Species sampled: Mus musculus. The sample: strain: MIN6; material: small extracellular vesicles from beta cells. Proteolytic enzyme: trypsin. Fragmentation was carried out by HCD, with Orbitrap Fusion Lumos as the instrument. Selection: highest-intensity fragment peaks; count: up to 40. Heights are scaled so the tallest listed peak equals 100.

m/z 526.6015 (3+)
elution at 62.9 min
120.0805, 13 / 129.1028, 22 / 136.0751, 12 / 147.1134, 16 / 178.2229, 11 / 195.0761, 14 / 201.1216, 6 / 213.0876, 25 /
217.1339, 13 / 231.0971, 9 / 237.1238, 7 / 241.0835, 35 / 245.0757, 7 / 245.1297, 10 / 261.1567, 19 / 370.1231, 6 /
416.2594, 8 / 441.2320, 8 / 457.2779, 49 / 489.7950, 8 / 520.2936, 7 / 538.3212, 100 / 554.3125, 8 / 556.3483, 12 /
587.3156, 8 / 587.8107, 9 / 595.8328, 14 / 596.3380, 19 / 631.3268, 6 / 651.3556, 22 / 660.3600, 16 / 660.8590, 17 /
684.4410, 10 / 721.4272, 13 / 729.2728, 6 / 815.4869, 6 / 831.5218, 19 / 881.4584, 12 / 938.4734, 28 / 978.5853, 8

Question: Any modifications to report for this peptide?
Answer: Negative.

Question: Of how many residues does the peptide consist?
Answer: A total of 13 residues.

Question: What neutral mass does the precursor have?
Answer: That works out to 1576.783 Da: (m/z − 1.00728) × 3.

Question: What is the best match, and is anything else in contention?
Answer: EEEDPFFKVPVNK, probability 99%

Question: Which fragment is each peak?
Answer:
147.11 y1
261.16 y2
457.28 y4
556.35 y5
684.44 y6
831.52 y7
416.26 y7^2+
978.59 y8
489.80 y8^2+
538.32 y9^2+
595.83 y10^2+
660.36 y11^2+
129.10 y1-18
587.32 y10-17^2+
651.36 y11-18^2+
241.08 b2-18
370.12 b3-18
729.27 b6-18
231.10 a2
213.09 internal DP
217.13 internal PF-28
245.08 internal ED
245.13 internal PF
520.29 internal PFFK
120.08 imm(F)
596.34 y10^2+ iso1
660.86 y11^2+ iso1

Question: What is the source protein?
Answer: Pigment epithelium-derived factor (Serpinf1, P97298), residues 40 to 52 (other genes whose proteins hold it: 1).

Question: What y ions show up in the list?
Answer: y1, y2, y4, y5, y6, y7, y8, y9, y10 and y11.

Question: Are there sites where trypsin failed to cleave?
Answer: The peptide has 1, after K8.

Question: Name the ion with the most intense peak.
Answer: m/z: 538.3212 | Ion: y9^2+ | Description: the last 9 residues (PFFKVPVNK), charge 2+